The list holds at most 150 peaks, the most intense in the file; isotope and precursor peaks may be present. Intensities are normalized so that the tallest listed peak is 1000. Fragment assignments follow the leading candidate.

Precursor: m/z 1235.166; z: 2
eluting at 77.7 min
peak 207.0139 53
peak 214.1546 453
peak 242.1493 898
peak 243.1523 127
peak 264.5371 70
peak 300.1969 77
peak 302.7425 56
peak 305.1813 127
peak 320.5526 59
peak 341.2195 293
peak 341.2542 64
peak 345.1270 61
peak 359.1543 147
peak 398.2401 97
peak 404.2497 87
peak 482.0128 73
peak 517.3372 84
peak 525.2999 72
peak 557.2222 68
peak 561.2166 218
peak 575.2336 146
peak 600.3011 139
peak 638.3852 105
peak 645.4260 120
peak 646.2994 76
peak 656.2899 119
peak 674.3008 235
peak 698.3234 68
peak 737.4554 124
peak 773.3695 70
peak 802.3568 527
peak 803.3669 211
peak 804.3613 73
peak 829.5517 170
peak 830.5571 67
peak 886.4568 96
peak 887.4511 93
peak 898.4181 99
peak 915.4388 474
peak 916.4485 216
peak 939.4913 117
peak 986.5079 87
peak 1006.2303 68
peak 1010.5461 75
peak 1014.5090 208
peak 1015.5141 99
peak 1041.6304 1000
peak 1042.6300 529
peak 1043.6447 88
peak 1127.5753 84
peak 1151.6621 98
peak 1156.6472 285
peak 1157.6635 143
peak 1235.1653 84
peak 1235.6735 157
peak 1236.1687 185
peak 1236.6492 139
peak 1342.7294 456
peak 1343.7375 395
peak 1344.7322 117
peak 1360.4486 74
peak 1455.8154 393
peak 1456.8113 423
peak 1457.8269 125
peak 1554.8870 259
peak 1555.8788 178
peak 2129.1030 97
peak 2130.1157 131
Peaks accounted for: y3 +SAK 305.1813, y4 +V 404.2497, y5 +I 517.3372, y6 +K 645.4260, y8 +AL 829.5517, y10 +PD 1041.6304, y11 +D 1156.6472, y12 +W 1342.7294, y13 +I 1455.8154, y14 +V 1554.8870, y20 2129.1030, b2 +[+57.0215]-IA 242.1493, b3 +V 341.2195, b4 +G 398.2401, b6 +SD 600.3011, b8 +SD 802.3568, b9 +L 915.4388, b10 +V 1014.5090, b11 +I 1127.5753, a2 214.1546, a9 887.4511, a10 986.5079, parent++ 1235.1653, int(KIV) 341.2542, int(VGSD) 359.1543, int(PDALK) 525.2999, int(PDALKI) 638.3852, b2 M+1 243.1523, b8 M+1 803.3669, y8 M+1 830.5571, b9 M+1 916.4485, b10 M+1 1015.5141, y10 M+1 1042.6300, parent++ M+1 1235.6735, parent++ M+2 1236.1687, y12 M+1 1343.7375, y12 M+2 1344.7322, y13 M+1 1456.8113, y13 M+2 1457.8269, y14 M+1 1555.8788, y20 M+1 2130.1157
Hits:
1. [+57.0215]-IAVGSDSDLVIWDPDALKIVSAK: fair, 70%

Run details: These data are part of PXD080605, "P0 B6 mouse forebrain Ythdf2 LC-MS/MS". Origin (species): Mus musculus. Sample conditions: strain: C57BL/6; material: forebrain; time: postnatal day 0; genotype: wild type; treatment: Ythdf2 antibody pull-down; extract: co-immunoprecipitation, in-gel digest. For digestion, trypsin was used. Instrument: Q Exactive Plus; fragmentation: HCD.